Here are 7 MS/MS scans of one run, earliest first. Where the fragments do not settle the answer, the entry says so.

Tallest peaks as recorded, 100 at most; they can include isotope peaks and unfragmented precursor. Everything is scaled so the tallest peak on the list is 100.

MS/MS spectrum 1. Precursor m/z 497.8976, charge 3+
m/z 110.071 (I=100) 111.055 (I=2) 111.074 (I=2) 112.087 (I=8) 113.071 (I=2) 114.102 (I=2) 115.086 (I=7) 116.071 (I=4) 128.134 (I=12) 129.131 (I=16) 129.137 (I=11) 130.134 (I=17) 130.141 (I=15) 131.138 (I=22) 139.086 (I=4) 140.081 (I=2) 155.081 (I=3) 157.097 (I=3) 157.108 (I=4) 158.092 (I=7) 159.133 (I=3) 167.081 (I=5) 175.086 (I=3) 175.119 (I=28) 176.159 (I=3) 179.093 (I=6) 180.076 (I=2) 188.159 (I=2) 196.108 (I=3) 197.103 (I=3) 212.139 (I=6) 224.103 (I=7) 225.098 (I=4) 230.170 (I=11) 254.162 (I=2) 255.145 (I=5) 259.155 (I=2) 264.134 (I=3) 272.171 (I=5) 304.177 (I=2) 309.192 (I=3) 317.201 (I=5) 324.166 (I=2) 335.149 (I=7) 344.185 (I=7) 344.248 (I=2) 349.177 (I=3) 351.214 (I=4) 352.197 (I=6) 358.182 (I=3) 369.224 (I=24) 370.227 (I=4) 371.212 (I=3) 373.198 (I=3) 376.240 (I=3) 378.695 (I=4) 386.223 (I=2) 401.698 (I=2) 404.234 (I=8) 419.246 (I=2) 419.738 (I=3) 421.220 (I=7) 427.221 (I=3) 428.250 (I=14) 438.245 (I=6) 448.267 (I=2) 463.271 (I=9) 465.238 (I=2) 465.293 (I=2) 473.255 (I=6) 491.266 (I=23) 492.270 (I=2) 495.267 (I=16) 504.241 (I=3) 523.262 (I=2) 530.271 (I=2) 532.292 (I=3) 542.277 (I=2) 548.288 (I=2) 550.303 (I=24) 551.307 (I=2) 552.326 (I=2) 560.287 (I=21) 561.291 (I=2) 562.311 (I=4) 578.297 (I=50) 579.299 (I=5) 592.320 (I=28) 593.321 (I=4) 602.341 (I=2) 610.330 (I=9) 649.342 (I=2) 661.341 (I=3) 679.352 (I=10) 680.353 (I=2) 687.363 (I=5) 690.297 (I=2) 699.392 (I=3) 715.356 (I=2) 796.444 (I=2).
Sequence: [TMT6plex]-SSSSHSPGS[Phospho]PPR
Probability correct: 0.99
Ion assignments: 110.071 [immonium H], 111.074 [immonium H M+1], 112.087 [immonium R-17], 128.134 [reporter], 129.131 [reporter], 129.137 [reporter], 130.134 [reporter], 130.141 [reporter], 131.138 [reporter], 155.081 [internal PG], 157.108 [y(1)-18], 158.092 [y(1)-17], 175.119 [y(1)], 197.103 [internal SH-28], 225.098 [internal SH], 230.170 [cleaved tag], 254.162 [y(2)-18], 255.145 [y(2)-17], 272.171 [y(2)], 317.201 [b(1)], 349.177 [b(5)-18^2], 351.214 [y(3)-18], 352.197 [y(3)-17], 358.182 [b(5)^2], 369.224 [y(3)], 370.227 [y(3) M+1], 376.240 [a(2)], 386.223 [b(2)-18], 401.698 [b(6)^2], 404.234 [b(2)], 438.245 [y(4)-98], 463.271 [a(3)], 465.238 [prec-98^3], 473.255 [b(3)-18], 491.266 [b(3)], 492.270 [b(3) M+1], 495.267 [y(5)-98], 550.303 [a(4)], 551.307 [a(4) M+1], 560.287 [b(4)-18], 561.291 [b(4)-18 M+1], 578.297 [b(4)], 579.299 [b(4) M+1], 592.320 [y(6)-98], 593.321 [y(6)-98 M+1], 679.352 [y(7)-98], 680.353 [y(7)-98 M+1], 687.363 [a(5)], 690.297 [y(6)], 715.356 [b(5)]

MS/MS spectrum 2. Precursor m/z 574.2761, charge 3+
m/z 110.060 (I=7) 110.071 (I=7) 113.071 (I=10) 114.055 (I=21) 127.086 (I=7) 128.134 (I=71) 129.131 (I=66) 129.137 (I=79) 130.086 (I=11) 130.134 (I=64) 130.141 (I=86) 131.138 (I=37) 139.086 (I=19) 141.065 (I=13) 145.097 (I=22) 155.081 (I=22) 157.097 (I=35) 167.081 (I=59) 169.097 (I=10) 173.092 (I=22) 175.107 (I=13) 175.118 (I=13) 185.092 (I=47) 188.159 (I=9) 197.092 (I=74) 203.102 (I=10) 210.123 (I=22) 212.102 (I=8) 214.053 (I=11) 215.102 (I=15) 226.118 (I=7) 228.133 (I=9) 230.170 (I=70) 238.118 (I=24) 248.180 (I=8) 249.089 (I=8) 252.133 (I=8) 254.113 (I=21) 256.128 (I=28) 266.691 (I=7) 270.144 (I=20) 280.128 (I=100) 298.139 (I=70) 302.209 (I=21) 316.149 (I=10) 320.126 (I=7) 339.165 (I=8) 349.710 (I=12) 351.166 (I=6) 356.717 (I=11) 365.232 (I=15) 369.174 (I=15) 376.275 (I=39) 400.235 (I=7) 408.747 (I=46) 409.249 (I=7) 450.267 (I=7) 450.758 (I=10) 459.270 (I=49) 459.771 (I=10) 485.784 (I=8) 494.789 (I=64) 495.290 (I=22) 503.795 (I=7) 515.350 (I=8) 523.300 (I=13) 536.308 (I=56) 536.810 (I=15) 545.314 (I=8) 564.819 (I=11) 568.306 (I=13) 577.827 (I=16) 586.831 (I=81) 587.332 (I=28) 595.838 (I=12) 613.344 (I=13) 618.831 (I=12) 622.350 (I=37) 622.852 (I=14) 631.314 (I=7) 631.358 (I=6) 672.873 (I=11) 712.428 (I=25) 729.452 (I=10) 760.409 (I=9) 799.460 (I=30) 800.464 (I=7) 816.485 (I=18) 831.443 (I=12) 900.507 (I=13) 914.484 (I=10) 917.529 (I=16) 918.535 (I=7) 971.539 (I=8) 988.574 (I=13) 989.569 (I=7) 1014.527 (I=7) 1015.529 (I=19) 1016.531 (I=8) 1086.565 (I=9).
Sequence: [Acetyl]-ATTATM[Oxidation]ATSGS[Phospho]ARK[TMT6plex]
Probability correct: 0.99
Ion assignments: 114.055 [b(1)], 128.134 [reporter], 129.131 [reporter], 129.137 [reporter], 130.134 [reporter], 130.141 [reporter], 131.138 [reporter], 197.092 [b(2)-18], 215.102 [b(2)], 230.170 [cleaved tag], 266.691 [y(2)^2], 298.139 [b(3)-18], 302.209 [y(3)^2], 316.149 [b(3)], 320.126 [internal ATM[Oxidation]], 365.232 [y(5)-98^2], 369.174 [b(4)-18], 376.275 [y(1)], 408.747 [y(6)-98^2], 409.249 [y(6)-98^2 M+1], 459.270 [y(7)-98^2], 459.771 [y(7)-98^2 M+1], 494.789 [y(8)-98^2], 495.290 [y(8)-98^2 M+1], 515.350 [y(2)-17], 568.306 [y(9)-98^2], 618.831 [y(10)-98^2], 729.452 [y(5)-98], 816.485 [y(6)-98], 917.529 [y(7)-98], 918.535 [y(7)-98 M+1], 988.574 [y(8)-98], 989.569 [y(8)-98 M+1]

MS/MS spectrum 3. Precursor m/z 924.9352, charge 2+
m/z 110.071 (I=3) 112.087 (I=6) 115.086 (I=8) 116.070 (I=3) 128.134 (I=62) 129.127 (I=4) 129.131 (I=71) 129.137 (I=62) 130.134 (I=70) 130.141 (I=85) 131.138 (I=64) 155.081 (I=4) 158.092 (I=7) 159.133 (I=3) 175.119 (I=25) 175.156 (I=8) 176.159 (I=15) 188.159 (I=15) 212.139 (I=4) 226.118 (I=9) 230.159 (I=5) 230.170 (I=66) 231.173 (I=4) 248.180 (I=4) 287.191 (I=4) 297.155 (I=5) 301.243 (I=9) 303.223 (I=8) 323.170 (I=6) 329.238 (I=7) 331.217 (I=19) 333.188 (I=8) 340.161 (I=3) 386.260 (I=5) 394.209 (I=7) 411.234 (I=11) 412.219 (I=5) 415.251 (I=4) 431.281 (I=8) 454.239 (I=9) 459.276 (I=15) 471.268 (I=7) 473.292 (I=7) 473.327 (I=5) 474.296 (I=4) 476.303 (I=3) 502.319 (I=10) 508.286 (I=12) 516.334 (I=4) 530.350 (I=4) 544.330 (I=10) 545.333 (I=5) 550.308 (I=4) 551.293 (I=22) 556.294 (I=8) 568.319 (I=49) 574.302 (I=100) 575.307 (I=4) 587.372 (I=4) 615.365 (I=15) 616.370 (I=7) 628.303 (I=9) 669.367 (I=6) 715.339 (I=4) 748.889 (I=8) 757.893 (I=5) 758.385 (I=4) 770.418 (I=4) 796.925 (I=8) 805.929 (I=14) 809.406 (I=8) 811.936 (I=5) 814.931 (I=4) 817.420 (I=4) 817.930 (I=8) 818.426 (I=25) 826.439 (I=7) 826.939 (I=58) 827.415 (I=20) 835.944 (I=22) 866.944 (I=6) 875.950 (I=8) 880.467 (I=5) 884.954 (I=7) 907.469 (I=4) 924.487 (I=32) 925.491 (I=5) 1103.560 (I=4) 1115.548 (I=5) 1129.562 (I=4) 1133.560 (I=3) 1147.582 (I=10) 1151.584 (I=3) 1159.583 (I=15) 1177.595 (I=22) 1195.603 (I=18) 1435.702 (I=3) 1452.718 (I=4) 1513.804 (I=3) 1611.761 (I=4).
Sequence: [TMT6plex]-TQDPSS[Phospho]PGTTPPQAR
Probability correct: 0.95
Ion assignments: 112.087 [immonium R-17], 128.134 [reporter], 129.127 [reporter], 129.131 [reporter], 129.137 [reporter], 130.134 [reporter], 130.141 [reporter], 131.138 [reporter], 158.092 [y(1)-17], 175.119 [y(1)], 230.170 [cleaved tag], 231.173 [cleaved tag M+1], 297.155 [internal PQA], 303.223 [a(1)], 323.170 [internal PPQ], 331.217 [b(1)], 394.209 [internal PPQA], 431.281 [a(2)], 454.239 [y(4)-17], 459.276 [b(2)], 471.268 [y(4)], 551.293 [y(5)-17], 556.294 [b(3)-18], 568.319 [y(5)], 574.302 [b(3)], 575.307 [b(3) M+1], 669.367 [y(6)], 758.385 [b(5)], 770.418 [y(7)], 827.415 [b(6)-98], 875.950 [prec-98^2], 907.469 [y(9)-17], 1177.595 [y(12)-98]

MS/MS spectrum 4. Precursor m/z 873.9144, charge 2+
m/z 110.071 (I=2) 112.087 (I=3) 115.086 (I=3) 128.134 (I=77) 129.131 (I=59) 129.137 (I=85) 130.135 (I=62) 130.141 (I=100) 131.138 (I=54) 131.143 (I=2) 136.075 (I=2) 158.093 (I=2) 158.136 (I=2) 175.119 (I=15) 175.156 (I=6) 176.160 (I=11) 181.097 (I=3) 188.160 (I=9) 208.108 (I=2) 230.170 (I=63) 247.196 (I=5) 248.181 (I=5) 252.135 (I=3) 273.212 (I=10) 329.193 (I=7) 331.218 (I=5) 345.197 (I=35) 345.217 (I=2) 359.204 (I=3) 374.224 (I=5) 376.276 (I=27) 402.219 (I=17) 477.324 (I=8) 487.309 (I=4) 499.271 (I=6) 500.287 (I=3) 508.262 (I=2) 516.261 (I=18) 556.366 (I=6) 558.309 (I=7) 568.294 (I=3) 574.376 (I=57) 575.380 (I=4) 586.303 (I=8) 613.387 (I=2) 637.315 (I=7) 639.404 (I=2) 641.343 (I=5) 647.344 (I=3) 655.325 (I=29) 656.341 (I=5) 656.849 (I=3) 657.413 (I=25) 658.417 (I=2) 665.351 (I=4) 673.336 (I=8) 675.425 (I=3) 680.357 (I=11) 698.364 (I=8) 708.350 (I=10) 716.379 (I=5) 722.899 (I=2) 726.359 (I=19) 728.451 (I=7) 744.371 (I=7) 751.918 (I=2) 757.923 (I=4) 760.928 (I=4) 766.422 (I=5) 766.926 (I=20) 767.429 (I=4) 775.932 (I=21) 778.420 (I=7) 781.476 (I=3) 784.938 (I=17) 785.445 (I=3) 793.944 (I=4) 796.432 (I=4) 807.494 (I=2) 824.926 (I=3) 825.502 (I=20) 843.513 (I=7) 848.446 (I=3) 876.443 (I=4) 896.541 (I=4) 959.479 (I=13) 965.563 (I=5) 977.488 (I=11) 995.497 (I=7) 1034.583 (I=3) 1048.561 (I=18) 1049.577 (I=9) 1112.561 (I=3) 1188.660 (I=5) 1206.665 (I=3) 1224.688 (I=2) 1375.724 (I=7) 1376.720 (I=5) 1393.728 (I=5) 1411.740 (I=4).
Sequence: [TMT6plex]-DGPSS[Phospho]APAT[Phospho]PTK[TMT6plex]
Probability correct: 0.90
Ion assignments: 128.134 [reporter], 129.131 [reporter], 129.137 [reporter], 130.135 [reporter], 130.141 [reporter], 131.138 [reporter], 131.143 [reporter], 230.170 [cleaved tag], 345.197 [b(1)], 374.224 [a(2)], 376.276 [y(1)], 402.219 [b(2)], 477.324 [y(2)], 499.271 [b(3)], 556.366 [y(3)-18], 558.309 [a(4)], 568.294 [b(4)-18], 574.376 [y(3)], 575.380 [y(3) M+1], 586.303 [b(4)], 655.325 [b(5)-98], 657.413 [y(4)-98], 658.417 [y(4)-98 M+1], 726.359 [b(6)-98], 728.451 [y(5)-98], 824.926 [prec-98^2], 825.502 [y(6)-98], 896.541 [y(7)-98], 977.488 [y(7)-17]

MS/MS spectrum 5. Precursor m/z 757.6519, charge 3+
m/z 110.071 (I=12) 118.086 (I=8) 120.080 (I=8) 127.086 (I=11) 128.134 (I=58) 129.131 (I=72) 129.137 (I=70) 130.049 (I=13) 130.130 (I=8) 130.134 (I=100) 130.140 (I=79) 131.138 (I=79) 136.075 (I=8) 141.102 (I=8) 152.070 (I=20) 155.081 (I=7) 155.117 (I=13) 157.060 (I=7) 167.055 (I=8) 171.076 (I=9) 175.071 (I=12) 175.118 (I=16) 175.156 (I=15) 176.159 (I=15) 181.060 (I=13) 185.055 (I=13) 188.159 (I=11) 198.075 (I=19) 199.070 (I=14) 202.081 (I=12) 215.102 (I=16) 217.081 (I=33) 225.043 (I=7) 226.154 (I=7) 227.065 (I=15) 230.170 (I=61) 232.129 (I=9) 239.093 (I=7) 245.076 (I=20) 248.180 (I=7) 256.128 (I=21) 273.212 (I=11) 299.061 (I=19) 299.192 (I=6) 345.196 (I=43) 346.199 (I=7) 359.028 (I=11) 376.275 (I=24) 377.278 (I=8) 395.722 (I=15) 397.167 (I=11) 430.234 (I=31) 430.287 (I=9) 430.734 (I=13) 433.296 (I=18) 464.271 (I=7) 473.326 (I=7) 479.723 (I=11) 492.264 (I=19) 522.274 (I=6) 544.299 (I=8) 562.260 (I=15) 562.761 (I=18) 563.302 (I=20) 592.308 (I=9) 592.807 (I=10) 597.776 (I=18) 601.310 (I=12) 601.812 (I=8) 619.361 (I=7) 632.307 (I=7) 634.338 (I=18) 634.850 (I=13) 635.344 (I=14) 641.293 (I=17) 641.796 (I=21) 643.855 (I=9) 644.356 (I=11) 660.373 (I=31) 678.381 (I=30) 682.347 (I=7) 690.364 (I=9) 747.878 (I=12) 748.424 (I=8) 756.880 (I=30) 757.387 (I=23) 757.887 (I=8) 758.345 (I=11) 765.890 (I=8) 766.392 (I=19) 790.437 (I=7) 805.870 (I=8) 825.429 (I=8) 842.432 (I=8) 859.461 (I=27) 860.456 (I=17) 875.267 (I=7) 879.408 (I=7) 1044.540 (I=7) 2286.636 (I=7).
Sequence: [TMT6plex]-DFAARS[Phospho]PS[Phospho]ASITDEDSNV
Probability correct: 0.65
Lower-ranked matches: [TMT6plex]-DFAARS[Phospho]PSASITDEDS[Phospho]NV (prob. 0.20); [TMT6plex]-DFAARS[Phospho]PSAS[Phospho]ITDEDSNV (prob. 0.10); [TMT6plex]-DFAARS[Phospho]PSASIT[Phospho]DEDSNV (prob. 0.05)
These differ only in where the modification sits.
Ion assignments for the first candidate: 118.086 [y(1)], 120.080 [immonium F], 128.134 [reporter], 129.131 [reporter], 129.137 [reporter], 130.130 [reporter], 130.134 [reporter], 130.140 [reporter], 131.138 [reporter], 215.102 [y(2)-17], 230.170 [cleaved tag], 232.129 [y(2)], 345.196 [b(1)], 346.199 [b(1) M+1], 395.722 [b(5)^2], 430.234 [b(6)-98^2], 430.734 [b(6)-98^2 M+1], 464.271 [a(2)], 492.264 [b(2)], 562.260 [b(8)-98^2], 562.761 [b(8)-98^2 M+1], 563.302 [b(3)], 597.776 [b(9)-98^2], 634.338 [b(4)], 635.344 [b(4) M+1], 641.293 [b(10)-98^2], 641.796 [b(10)-98^2 M+1], 790.437 [b(5)], 805.870 [b(13)-98^2], 859.461 [b(6)-98]

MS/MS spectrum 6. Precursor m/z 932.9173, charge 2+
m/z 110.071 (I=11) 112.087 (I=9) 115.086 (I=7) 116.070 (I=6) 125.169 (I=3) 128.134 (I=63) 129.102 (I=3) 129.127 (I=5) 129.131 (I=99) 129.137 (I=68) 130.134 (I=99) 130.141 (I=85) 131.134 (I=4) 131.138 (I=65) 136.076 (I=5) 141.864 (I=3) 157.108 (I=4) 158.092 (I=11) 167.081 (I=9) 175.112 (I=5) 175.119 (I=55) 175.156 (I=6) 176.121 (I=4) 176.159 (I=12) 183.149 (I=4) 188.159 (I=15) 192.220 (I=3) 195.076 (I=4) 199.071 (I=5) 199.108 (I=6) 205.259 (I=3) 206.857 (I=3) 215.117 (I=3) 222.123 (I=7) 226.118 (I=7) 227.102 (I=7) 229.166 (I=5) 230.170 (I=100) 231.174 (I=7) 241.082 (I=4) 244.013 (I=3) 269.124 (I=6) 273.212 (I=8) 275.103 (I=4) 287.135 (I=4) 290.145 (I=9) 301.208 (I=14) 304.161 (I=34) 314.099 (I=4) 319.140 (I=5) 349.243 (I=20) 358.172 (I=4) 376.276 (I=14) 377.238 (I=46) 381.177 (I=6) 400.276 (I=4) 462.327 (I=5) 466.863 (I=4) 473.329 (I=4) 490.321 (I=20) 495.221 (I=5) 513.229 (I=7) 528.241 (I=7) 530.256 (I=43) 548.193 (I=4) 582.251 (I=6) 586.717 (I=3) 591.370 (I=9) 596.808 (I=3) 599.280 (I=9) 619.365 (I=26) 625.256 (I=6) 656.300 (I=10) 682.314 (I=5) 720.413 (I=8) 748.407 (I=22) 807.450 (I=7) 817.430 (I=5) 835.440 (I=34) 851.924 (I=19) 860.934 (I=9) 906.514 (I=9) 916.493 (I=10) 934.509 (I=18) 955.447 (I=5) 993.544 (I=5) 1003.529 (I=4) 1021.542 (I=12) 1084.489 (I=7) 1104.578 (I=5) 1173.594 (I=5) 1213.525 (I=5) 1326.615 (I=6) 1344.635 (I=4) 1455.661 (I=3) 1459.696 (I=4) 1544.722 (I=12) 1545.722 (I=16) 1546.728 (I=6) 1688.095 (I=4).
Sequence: [TMT6plex]-FLEESVSM[Oxidation]S[Phospho]PEER
Probability correct: 0.98
Ion assignments: 112.087 [immonium R-17], 128.134 [reporter], 129.127 [reporter], 129.131 [reporter], 129.137 [reporter], 130.134 [reporter], 130.141 [reporter], 131.134 [reporter], 131.138 [reporter], 157.108 [y(1)-18], 158.092 [y(1)-17], 175.119 [y(1)], 176.121 [y(1) M+1], 199.108 [internal PE-28], 227.102 [internal PE], 230.170 [cleaved tag], 231.174 [cleaved tag M+1], 287.135 [y(2)-17], 304.161 [y(2)], 349.243 [a(1)], 377.238 [b(1)], 462.327 [a(2)], 490.321 [b(2)], 513.229 [y(4)-17], 530.256 [y(4)], 591.370 [a(3)], 599.280 [y(5)-98], 619.365 [b(3)], 720.413 [a(4)], 748.407 [b(4)], 817.430 [b(5)-18], 835.440 [b(5)], 916.493 [b(6)-18], 993.544 [a(7)], 1003.529 [b(7)-18], 1021.542 [b(7)], 1104.578 [b(8)-64]

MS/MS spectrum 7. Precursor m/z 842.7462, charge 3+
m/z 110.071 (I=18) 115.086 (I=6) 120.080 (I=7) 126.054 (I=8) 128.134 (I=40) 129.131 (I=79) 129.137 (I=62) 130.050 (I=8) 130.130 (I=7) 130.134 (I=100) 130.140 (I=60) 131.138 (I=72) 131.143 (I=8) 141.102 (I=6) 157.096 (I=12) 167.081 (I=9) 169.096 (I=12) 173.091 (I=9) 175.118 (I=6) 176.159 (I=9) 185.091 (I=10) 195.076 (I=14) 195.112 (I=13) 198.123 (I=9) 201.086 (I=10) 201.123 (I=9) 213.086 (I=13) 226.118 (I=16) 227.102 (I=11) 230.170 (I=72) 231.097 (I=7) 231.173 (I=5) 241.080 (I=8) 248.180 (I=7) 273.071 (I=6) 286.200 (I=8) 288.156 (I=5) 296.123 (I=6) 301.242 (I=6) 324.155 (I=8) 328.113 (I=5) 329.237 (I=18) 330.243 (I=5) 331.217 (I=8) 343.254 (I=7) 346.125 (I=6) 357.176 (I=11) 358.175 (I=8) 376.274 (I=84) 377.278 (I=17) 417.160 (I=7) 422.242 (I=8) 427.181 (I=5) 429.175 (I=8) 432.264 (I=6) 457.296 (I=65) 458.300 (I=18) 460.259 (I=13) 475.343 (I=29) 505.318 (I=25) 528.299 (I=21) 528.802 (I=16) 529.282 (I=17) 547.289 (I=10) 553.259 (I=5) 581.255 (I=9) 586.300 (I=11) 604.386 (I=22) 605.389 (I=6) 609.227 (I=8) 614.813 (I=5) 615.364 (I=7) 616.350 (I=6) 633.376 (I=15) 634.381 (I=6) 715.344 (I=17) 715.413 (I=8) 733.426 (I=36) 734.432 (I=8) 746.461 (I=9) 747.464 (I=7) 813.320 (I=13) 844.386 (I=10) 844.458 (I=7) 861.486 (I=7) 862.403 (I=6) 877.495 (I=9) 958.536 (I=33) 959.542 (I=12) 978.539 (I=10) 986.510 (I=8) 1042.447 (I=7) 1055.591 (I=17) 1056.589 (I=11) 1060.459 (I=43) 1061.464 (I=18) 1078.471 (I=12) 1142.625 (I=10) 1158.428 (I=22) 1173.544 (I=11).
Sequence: [TMT6plex]-TES[Phospho]GEETDLISPPQEEVK[TMT6plex]
Probability correct: 0.99
Ion assignments: 128.134 [reporter], 129.131 [reporter], 129.137 [reporter], 130.130 [reporter], 130.134 [reporter], 130.140 [reporter], 131.138 [reporter], 131.143 [reporter], 230.170 [cleaved tag], 231.173 [cleaved tag M+1], 328.113 [internal ETD-18], 331.217 [b(1)], 346.125 [internal ETD], 376.274 [y(1)], 377.278 [y(1) M+1], 417.160 [internal GEET], 422.242 [y(5)-18^2], 432.264 [a(2)], 460.259 [b(2)], 475.343 [y(2)], 528.299 [y(7)^2], 528.802 [y(7)^2 M+1], 529.282 [b(3)-98], 581.255 [internal PPQEE], 586.300 [b(4)-98], 604.386 [y(3)], 605.389 [y(3) M+1], 715.344 [b(5)-98], 715.413 [y(4)-18], 733.426 [y(4)], 734.432 [y(4) M+1], 813.320 [b(5)], 844.386 [b(6)-98], 844.458 [y(5)-17], 861.486 [y(5)], 958.536 [y(6)], 959.542 [y(6) M+1], 1055.591 [y(7)], 1056.589 [y(7) M+1], 1060.459 [b(8)-98], 1061.464 [b(8)-98 M+1], 1142.625 [y(8)], 1158.428 [b(8)], 1173.544 [b(9)-98]

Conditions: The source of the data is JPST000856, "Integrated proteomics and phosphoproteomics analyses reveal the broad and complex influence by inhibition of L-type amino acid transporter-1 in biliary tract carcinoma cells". The specimen is from Homo sapiens. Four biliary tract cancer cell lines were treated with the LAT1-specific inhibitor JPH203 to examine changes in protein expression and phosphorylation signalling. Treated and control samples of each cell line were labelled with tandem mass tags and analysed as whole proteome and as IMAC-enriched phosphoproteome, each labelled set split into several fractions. The sample: strain: KKU-100; material: biliary tract cancer cells; extract: IMAC phosphopeptide enrichment. Enzyme used for proteolysis: trypsin. Which instrument? Q Exactive.